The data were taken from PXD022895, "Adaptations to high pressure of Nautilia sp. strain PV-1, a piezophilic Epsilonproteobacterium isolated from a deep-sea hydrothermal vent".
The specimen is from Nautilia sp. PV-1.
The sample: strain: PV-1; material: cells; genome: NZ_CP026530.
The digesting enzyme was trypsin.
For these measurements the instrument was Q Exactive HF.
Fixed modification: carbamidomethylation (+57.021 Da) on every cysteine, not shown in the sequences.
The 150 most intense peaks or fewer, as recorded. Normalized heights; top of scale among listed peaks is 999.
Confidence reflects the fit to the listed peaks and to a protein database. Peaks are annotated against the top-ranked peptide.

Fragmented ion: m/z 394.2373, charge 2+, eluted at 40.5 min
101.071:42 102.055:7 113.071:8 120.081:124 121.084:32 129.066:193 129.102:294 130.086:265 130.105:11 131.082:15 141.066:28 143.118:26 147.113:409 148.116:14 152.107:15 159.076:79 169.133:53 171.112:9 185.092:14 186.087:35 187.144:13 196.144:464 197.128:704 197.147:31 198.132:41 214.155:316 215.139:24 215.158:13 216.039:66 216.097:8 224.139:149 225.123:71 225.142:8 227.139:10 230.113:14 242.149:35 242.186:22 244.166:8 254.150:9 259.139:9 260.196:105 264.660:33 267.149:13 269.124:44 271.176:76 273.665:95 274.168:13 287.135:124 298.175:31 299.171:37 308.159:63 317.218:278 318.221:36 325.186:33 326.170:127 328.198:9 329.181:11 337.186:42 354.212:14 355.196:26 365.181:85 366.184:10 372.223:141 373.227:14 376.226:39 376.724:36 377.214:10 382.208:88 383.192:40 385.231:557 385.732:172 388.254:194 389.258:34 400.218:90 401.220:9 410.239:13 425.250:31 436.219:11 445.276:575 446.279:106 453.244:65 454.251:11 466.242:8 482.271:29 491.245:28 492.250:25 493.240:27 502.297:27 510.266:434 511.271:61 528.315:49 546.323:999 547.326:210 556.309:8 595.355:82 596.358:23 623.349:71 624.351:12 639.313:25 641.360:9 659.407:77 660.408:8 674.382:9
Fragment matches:
- 101.071: a1
- 129.066: int(GA)
- 129.102: y1-H2O
- 130.086: y1-NH3
- 130.105: y1-H2O M+1
- 131.082: int(TG-CO)
- 141.066: int(TG-H2O)
- 143.118: int(GL-CO)
- 147.113: y1
- 148.116: y1 M+1
- 159.076: int(TG)
- 171.112: int(GL)
- 186.087: int(GAG)
- 187.144: int(IT-CO)
- 197.128: int(IT-H2O)
- 198.132: int(IT-H2O) M+1
- 214.155: a2
- 215.139: int(IT)
- 215.158: a2 M+1
- 224.139: b2-H2O
- 225.123: b2-NH3
- 225.142: b2-H2O M+1
- 230.113: int(TGA)
- 242.149: b2
- 242.186: y2-H2O
- 260.196: y2
- 264.660: y6-H2O++
- 273.665: y6++
- 274.168: y6++ M+1
- 287.135: int(TGAG)
- 299.171: int(GAGL)
- 317.218: y3
- 318.221: y3 M+1
- 325.186: b3-H2O
- 326.170: b3-NH3
- 372.223: a4
- 373.227: a4 M+1
- 382.208: b4-H2O
- 383.192: b4-NH3
- 385.231: p-H2O++
- 385.732: p-H2O++ M+1
- 388.254: y4
- 389.258: y4 M+1
- 400.218: b4
- 401.220: b4 M+1
- 445.276: y5
- 446.279: y5 M+1
- 453.244: b5-H2O
- 454.251: b5-H2O M+1
- 510.266: b6-H2O
- 511.271: b6-H2O M+1
- 528.315: y6-H2O
- 546.323: y6
- 547.326: y6 M+1
- 623.349: b7-H2O
- 624.351: b7-H2O M+1
- 641.360: b7
- 659.407: y7
- 660.408: y7 M+1
Match: QITGAGLK
Est. probability: 99%
Formula: C34H62N10O11; Matched intensity: 82%; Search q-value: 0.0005; Order not shown by the fragments: none